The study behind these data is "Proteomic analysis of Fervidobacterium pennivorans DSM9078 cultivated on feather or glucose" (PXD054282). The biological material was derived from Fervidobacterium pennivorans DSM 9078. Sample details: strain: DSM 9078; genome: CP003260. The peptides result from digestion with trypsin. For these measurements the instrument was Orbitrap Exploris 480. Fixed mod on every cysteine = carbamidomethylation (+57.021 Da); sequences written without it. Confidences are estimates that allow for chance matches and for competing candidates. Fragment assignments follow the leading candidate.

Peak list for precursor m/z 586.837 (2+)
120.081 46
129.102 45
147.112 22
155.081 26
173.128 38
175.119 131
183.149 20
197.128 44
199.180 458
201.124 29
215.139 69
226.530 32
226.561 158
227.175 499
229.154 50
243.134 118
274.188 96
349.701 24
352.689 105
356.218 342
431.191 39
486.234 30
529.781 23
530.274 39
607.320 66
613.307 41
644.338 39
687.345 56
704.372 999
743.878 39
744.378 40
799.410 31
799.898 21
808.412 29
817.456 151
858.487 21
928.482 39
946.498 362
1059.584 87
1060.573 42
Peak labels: 175.119 is y1 +R, 274.188 is y2 +V, 607.320 is y5 +GFE, 704.372 is y6 +P, 352.689 is y6++, 817.456 is y7 +I, 946.498 is y8 +E, 1059.584 is y9 +L, 227.175 is b2 +IL, 356.218 is b3 +E, 687.345 is y6-NH3, 928.482 is y8-H2O, 199.180 is a2, 155.081 is int(PG), 215.139 is int(LE-CO), 243.134 is int(LE), 431.191 is int(PGFE), 120.081 is imm. F
Assignment: ILEIPGFEVR (confidence 0.99)
Backbone bonds with an ion: 7 of 9; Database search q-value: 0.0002; Source protein: phosphoenolpyruvate carboxykinase (ATP) (Ferpe_1804, H9UEB4); Position in protein: 485-494; Precursor neutral mass: 1171.659 Da; Residues whose order the peaks leave open: G6-E8